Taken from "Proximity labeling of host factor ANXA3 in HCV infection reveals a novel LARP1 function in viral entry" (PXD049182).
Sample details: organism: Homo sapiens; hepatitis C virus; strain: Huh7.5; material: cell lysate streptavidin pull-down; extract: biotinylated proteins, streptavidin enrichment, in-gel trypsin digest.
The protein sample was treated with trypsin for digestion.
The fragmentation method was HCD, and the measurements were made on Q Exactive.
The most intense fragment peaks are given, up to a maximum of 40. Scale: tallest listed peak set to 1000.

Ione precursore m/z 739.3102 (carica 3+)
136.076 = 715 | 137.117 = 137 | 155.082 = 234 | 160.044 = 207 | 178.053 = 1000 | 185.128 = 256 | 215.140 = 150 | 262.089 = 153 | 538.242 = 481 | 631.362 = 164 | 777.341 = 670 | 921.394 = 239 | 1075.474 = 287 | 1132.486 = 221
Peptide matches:
#1 NM(+15.99)GGPYGGGNYGPGGSGGSGGYGGR(+10.01) - 0.90
Modified residues: oxidation on M2 and a heavy SILAC label on R25
Formula: C84[13C]6H128N26[15N]4O34S
Theoretical neutral mass: 2214.9013 Da
Error: +3.4 ppm
Intensity explained: 66%
Bond coverage: 6 of 24
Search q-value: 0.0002
Assigned peaks:
136.076: Imm-Y
155.082: internal GP
185.128: y1
262.089: b2
538.242: y13^2+
777.341: y9
921.394: y11
1075.474: y13
1132.486: y14